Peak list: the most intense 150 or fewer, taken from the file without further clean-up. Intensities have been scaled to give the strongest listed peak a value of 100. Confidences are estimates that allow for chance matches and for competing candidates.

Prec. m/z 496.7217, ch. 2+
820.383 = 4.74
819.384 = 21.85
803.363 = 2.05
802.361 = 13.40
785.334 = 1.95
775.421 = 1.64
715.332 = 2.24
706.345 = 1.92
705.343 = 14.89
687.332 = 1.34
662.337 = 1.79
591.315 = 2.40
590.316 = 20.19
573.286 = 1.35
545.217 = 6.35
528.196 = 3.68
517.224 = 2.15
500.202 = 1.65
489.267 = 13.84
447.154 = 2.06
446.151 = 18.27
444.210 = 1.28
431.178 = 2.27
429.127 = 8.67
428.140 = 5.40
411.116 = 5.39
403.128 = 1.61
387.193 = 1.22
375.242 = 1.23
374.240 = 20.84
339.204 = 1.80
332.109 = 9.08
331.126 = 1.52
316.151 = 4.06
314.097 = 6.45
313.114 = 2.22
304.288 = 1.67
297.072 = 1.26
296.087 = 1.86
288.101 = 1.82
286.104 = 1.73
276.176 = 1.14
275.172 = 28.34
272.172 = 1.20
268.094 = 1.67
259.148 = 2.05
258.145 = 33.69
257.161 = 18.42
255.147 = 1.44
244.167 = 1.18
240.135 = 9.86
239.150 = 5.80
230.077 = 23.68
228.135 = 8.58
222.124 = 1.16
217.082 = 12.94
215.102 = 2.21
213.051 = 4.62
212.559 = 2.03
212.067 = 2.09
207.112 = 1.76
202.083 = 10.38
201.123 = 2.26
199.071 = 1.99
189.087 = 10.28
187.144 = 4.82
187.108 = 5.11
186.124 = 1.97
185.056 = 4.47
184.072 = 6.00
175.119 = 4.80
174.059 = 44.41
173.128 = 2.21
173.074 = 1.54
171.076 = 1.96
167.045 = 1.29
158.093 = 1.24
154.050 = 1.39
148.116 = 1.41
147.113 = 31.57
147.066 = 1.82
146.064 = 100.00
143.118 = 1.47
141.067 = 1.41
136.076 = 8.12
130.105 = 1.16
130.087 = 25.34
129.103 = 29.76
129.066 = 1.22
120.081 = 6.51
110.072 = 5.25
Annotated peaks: 147.11 [y1 +K], 275.17 [y2 +Q], 374.24 [y3 +V], 489.27 [y4 +D], 590.32 [y5 +T], 705.34 [y6 +D], 819.38 [y7 +N], 174.06 [b1 +[Acetyl]-M], 288.10 [b2 +N], 403.13 [b3 +D], 129.10 [y1-H2O], 130.09 [y1-NH3], 257.16 [y2-H2O], 258.15 [y2-NH3], 573.29 [y5-NH3], 687.33 [y6-H2O], 802.36 [y7-NH3], 146.06 [a1], 187.11 [internal-DV-CO], 189.09 [internal-DT-CO], 199.07 [internal-DT-H2O], 202.08 [internal-ND-CO], 215.10 [internal-DV], 217.08 [internal-DT], 228.14 [internal-VQ], 230.08 [internal-ND], 313.11 [internal-NDT-H2O], 314.10 [internal-DTD-H2O], 316.15 [internal-TDV], 331.13 [internal-NDT], 332.11 [internal-DTD], 431.18 [internal-DTDV], 444.21 [internal-TDVQ], 446.15 [internal-NDTD], 130.11 [y1-H2O M+1], 147.07 [a1 M+1], 148.12 [y1 M+1], 259.15 [y2-NH3 M+1], 276.18 [y2 M+1], 375.24 [y3 M+1], 447.15 [internal-NDTD M+1], 591.32 [y5 M+1], 706.35 [y6 M+1], 803.36 [y7-NH3 M+1], 820.38 [y7 M+1]
Best hit: [Acetyl]-MNDTDVQK
Probability: 99%
Other possibilities: none
Calculated monoisotopic mass: 991.4281 Da | Precursor mass error: +0.8 ppm | Bond coverage: 7 of 7 | Precursor neutral mass: 991.429 Da

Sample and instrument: The peptides come from proteins digested with trypsin. Measured on Q Exactive.